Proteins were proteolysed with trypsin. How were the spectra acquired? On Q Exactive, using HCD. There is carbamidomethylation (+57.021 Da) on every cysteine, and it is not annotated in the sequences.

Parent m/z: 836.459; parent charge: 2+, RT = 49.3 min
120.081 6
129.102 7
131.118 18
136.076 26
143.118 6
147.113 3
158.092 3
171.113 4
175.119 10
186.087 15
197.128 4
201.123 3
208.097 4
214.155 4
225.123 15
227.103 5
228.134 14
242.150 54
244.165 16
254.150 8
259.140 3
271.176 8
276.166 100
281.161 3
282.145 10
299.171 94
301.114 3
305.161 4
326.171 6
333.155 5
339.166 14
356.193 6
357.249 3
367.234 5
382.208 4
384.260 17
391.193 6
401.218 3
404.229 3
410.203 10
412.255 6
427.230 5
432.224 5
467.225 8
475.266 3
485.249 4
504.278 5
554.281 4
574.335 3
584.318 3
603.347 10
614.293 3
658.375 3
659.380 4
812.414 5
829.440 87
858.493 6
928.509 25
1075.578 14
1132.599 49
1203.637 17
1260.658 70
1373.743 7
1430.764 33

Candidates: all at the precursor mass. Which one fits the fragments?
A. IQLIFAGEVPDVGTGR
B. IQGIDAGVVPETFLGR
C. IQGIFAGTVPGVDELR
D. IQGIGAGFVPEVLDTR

Best fit: D
Count the b and y ions that match: 3 for A, 7 for B, 7 for C and 16 for D.

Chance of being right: 99%
Matched peaks: 120.081 (immonium F), 143.118 (internal GI-CO), 158.092 (y1-NH3), 171.113 (internal GI), 175.119 (y1), 186.087 (internal QG), 197.128 (internal VP), 214.155 (a2), 225.123 (b2-NH3), 227.103 (internal PE), 228.134 (internal GIG), 242.150 (b2), 259.140 (y2-NH3), 271.176 (a3), 276.166 (y2), 281.161 (b3-H2O), 282.145 (b3-NH3), 299.171 (b3), 326.171 (internal VPE), 333.155 (internal GAGF), 356.193 (internal QGIG), 384.260 (a4), 391.193 (y3), 401.218 (internal GFVP), 412.255 (b4), 504.278 (y4), 554.281 (internal PEVLD), 603.347 (y5), 812.414 (y7-NH3), 829.440 (y7), 928.509 (y8), 1075.578 (y9), 1132.599 (y10), 1203.637 (y11), 1260.658 (y12), 1373.743 (y13), 1430.764 (y14)